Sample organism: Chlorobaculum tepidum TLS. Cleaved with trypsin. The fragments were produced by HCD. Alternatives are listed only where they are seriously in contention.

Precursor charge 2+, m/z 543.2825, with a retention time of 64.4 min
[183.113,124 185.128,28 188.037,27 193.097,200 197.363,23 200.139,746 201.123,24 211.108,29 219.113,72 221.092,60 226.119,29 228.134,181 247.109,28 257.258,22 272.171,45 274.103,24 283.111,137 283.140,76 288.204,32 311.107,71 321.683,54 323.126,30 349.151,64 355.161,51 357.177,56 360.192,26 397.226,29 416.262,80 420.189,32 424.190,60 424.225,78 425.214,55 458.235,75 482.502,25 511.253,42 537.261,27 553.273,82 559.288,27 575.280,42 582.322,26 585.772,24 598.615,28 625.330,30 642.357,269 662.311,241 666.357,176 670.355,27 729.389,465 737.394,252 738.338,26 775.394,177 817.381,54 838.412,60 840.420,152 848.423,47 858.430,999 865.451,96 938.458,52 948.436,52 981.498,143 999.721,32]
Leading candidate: NIESPEQLR
Certainty: secure
Modifications: none
Molecular formula: C45H76N14O17
Backbone bonds with an ion: 5 of 8
Organism: Chlorobaculum tepidum
Observed mass: 1084.550 Da
Explained peaks:
200.139: a(2)
211.108: b(2)-NH3
228.134: b(2)
288.204: y(2)
321.683: y(5)++
355.161: internal-PEQ
357.177: b(3)
416.262: y(3)
625.330: y(5)-NH3
642.357: y(5)
729.389: y(6)
840.420: y(7)-H2O
858.430: y(7)
Likely co-fragmented peptide: GYQALQSYR/2 at m/z 543.27, with b(2) 221.092, b(3) 349.151, b(4) 420.189, y(3) 425.214, y(4) 553.273, y(5) 666.357, y(6) 737.394, y(7) 865.451